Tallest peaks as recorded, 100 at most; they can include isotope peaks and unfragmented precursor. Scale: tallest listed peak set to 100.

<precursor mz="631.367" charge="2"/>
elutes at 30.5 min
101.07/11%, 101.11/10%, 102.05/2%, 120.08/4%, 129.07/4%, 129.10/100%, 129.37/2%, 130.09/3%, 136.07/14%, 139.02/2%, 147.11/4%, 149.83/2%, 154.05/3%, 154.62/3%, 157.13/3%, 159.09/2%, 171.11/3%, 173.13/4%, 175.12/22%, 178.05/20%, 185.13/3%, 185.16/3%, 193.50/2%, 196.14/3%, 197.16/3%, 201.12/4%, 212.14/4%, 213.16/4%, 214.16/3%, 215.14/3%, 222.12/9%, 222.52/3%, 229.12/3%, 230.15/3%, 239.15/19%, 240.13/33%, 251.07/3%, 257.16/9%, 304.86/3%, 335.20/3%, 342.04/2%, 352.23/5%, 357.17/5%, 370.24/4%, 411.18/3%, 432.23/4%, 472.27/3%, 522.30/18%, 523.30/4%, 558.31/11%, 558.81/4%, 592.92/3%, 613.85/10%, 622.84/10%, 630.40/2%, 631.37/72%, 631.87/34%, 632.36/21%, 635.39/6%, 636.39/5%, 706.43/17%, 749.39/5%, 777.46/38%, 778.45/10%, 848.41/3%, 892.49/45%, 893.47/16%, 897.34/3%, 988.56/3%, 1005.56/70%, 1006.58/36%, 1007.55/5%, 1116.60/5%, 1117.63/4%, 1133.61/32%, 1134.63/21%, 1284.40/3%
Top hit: KQLDAAIAYIR
Confidence: 99%
PTMs: none; Chemical formula: C57H96N16O16; Calculated monoisotopic mass: 1260.7190 Da; Intensity explained: 47%; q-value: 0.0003; Neutral mass: 1260.719 Da
Peak labels:
* 101.07 = imm Q
* 101.11 = a1
* 136.07 = imm Y
* 157.13 = int AI-CO
* 175.12 = y1
* 185.13 = int AI
* 201.12 = int LD-CO
* 229.12 = int LD
* 239.15 = b2-H2O
* 240.13 = b2-NH3
* 257.16 = b2
* 352.23 = b3-H2O
* 357.17 = int QLD
* 370.24 = b3
* 522.30 = y4
* 523.30 = y4 M+1
* 558.31 = y10-H2O++
* 558.81 = y10-H2O++ M+1
* 622.84 = p-NH3++
* 635.39 = y5
* 636.39 = y5 M+1
* 706.43 = y6
* 777.46 = y7
* 892.49 = y8
* 988.56 = y9-NH3
* 1005.56 = y9
* 1116.60 = y10-NH3
* 1133.61 = y10

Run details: Sample species: Bacillus subtilis. The study compares the proteome of Bacillus subtilis grown in two biofilm modes, pellicle biofilm and swarming, and the bacterial response to cerium oxide and SiO2 nanoparticles at high and low concentrations in each mode. Shotgun proteomics was used to find differences linked to growth mode, such as sporulation, and to nanoparticle exposure, such as iron homeostasis. Recorded for this sample: strain: NCIB3610. Enzymatic digestion was performed using trypsin. The instrument used was Q Exactive.